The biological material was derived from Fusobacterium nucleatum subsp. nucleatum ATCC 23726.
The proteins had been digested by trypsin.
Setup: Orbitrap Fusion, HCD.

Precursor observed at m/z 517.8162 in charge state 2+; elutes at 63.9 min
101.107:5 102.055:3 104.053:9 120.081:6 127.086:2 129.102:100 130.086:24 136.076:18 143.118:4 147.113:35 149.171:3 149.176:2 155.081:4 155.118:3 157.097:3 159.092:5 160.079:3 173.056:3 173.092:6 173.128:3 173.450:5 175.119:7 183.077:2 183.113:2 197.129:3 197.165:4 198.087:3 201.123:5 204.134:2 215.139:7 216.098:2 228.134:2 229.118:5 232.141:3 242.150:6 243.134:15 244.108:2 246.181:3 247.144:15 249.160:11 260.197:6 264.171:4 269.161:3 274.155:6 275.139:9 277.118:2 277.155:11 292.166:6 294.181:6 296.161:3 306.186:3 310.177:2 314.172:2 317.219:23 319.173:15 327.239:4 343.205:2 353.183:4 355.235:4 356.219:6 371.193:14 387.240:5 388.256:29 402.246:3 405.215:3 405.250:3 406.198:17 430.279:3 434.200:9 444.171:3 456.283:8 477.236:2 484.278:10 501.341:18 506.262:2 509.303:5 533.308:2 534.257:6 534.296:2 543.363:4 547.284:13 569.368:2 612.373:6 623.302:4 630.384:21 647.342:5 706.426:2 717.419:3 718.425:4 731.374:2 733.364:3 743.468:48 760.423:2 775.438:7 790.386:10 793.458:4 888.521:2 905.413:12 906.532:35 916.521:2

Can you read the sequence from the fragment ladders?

The precursor m/z of 517.8162 at charge 2+ translates to a neutral mass of 1033.618 Da.

Stepping through the y ions from the C-terminus, beginning from water plus a proton (19.018):
y1 147.113: +128.095 = K
y2 260.197: +113.084 = L/I
y3 317.219: +57.022 = G
y4 388.256: +71.037 = A
y5 501.341: +113.085 = L/I
y6 630.384: +129.043 = E
y7 743.468: +113.084 = L/I
y8 906.532: +163.064 = Y
MH+ minus the last y ion: 128.09 = K

The b ions, taken from the N-terminus, build up from a proton (1.007):
b2 292.166: +291.159 = tentatively K + Y, order unknown
b3 405.250: +113.084 = L/I
b4 534.296: +129.046 = E
b(n) 775.438: +241.142 = tentatively L/I + Q, order unknown
b(n) 888.521: +113.083 = L/I
Between the last b ion and the whole peptide (MH+ - H2O): 128.09 = K

The spectrum matches KYIEIAGIK, whose calculated mass is 1033.617 Da. The steps do not tell L from I, so the letters chosen there are not shown by the ladders.

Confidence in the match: 99%
Ions assigned: [(129.102, "y1-H2O"), (743.468, "y7"), (147.113, "y1"), (906.532, "y8"), (388.256, "y4"), (130.086, "y1-NH3"), (317.219, "y3"), (630.384, "y6"), (136.076, "imm. Y"), (501.341, "y5"), (406.198, "internal YIE"), (371.193, "internal EIAG"), (275.139, "b2-NH3"), (775.438, "b7"), (612.373, "y6-H2O"), (292.166, "b2"), (356.219, "internal IEI"), (260.197, "y2"), (274.155, "b2-H2O"), (242.150, "internal IAG"), (509.303, "precursor-NH3++"), (101.107, "a1"), (387.240, "b3-H2O"), (355.235, "internal IAGI"), (264.171, "a2"), (296.161, "internal EIA-H2O"), (102.055, "imm. E"), (405.250, "b3"), (534.296, "b4"), (314.172, "internal EIA"), (888.521, "b8")]
Likely also present: MDGWIDSGR/2 at m/z 518.73, with y1 175.119, y2 232.141, y3 319.173, y4 434.200, y5 547.284, y6 733.364, y7 790.386, y8 905.413